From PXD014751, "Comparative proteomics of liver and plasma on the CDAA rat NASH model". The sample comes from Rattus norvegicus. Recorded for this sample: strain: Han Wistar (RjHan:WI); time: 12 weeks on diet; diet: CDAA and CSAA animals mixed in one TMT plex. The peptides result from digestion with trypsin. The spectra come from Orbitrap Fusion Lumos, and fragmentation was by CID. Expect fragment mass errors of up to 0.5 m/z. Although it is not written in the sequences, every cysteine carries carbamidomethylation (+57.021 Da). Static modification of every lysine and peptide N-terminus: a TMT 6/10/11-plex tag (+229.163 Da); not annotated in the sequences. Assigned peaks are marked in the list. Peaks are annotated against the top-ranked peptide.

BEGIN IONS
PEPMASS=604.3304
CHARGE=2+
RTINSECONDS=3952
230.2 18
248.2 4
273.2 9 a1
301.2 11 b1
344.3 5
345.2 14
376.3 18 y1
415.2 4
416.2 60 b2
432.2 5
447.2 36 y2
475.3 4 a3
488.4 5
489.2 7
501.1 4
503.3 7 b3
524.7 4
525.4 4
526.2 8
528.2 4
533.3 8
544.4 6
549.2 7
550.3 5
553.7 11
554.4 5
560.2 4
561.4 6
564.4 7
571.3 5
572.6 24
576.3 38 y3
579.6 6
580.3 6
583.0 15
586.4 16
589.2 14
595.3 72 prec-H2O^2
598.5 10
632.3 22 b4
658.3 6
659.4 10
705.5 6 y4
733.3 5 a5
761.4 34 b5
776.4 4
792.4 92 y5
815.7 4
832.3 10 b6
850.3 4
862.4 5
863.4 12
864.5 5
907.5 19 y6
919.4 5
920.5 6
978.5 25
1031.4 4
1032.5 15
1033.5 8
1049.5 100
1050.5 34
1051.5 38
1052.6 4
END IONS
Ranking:
* ADSEEAK, probability 99%
Mods: only the fixed ones; Calculated mass: 1206.6498 Da; Cleavages seen: 6 of 6; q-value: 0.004; Neutral mass: 1206.646 Da; Specificity: one end was not made by the enzyme; Stretches of unproven order: none